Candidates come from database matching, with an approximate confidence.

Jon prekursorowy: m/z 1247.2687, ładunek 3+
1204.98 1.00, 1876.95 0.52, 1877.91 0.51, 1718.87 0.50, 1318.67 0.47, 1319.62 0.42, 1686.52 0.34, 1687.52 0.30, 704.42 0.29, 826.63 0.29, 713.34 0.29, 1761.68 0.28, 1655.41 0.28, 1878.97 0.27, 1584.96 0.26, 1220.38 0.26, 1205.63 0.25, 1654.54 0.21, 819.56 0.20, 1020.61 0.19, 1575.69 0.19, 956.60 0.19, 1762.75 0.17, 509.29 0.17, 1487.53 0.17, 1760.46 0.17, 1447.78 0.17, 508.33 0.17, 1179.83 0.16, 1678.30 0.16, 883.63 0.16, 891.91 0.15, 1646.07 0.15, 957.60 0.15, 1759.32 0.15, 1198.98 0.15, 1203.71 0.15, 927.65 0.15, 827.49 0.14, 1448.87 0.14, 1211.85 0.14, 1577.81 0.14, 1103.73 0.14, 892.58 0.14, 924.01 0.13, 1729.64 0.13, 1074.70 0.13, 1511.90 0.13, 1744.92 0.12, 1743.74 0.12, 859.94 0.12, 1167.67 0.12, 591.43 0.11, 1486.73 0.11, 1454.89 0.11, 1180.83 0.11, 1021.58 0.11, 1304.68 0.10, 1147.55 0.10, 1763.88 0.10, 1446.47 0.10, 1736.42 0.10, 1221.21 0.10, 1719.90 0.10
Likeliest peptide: [+304.2054]-GFGFITFEDEQSVDQAVNM[+15.9949]HFHDIM[+15.9949]GK[+304.2054] - 99%
Mods: an iTRAQ 8-plex tag on the N-terminus, oxidation on M19, oxidation on M25 and an iTRAQ 8-plex tag on K27 | Formula: C152[13C]14H247N41[15N]2O51S2 | Precursor mass error: -1.7 ppm | Backbone bonds with an ion: 16 of 26 | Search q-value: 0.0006 | Order not fixed by the main ion series: G1-F2, G3-F4, F7-E8, S12-V13, Q15-M19, I24-M25, G26-K27
Annotation: 1876.95 [b14], 1877.91 [b14 iso1], 1718.87 [y12-NH3], 1318.67 [b9], 1319.62 [b9 iso1], 826.63 [b5], 713.34 [b4], 1761.68 [b13], 1020.61 [y6], 1575.69 [b11], 1762.75 [b13 iso1], 509.29 [b2], 1447.78 [b10], 508.33 [y2], 883.63 [y5], 1203.71 [b8], 927.65 [b6], 827.49 [b5 iso1], 1448.87 [b10 iso1], 1211.85 [y18^2], 1167.67 [y7], 1486.73 [b23^2], 1021.58 [y6 iso1], 1304.68 [y8], 1147.55 [y17^2], 1719.90 [y12-NH3 iso1]

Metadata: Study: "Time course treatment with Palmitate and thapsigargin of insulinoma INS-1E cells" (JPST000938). Sample species: Rattus rattus. Conditions of this sample: material: INS-1E insulinoma cells; strain: INS-1E. Digested with trypsin. The peptide ions were fragmented by CID; the mass spectrometer was LTQ Orbitrap Velos. Fragment m/z values are accurate only to about 0.5.